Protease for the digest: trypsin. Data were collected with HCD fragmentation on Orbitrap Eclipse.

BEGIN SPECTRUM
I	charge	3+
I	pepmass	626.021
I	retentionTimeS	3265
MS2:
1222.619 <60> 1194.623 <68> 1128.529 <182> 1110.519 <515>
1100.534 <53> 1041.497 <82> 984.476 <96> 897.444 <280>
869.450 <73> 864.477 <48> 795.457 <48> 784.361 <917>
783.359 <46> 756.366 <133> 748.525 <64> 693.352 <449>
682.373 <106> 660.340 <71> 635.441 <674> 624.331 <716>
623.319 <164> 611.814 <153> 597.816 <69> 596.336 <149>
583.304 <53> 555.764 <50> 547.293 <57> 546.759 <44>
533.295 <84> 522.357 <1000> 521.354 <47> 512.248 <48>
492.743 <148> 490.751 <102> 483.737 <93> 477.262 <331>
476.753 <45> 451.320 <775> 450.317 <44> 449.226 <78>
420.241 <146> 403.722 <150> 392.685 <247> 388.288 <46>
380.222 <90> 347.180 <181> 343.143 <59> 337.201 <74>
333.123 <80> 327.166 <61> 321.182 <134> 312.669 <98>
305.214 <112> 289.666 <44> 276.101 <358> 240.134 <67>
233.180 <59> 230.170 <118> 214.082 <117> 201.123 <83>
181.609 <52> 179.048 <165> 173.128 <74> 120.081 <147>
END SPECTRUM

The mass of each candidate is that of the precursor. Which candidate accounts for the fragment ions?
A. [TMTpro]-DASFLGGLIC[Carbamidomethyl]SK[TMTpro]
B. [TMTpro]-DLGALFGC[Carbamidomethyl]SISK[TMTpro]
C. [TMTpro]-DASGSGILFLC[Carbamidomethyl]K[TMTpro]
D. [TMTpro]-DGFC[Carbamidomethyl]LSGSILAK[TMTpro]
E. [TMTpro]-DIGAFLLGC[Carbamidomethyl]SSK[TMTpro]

Choose D, [TMTpro]-DGFC[Carbamidomethyl]LSGSILAK[TMTpro].

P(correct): 0.99
Fragment matches:
imm. F: 120.08
internal-LS-CO: 173.13
internal-LS: 201.12
cleaved tag: 305.21
b1: 420.24
y1: 451.32
b2: 477.26
y2: 522.36
a3: 596.34
b3: 624.33
y3: 635.44
y4: 748.53
a4: 756.37
b4: 784.36
a5: 869.45
b5: 897.44
b6: 984.48
b7: 1041.50
a8: 1100.53
b8-H2O: 1110.52
b8: 1128.53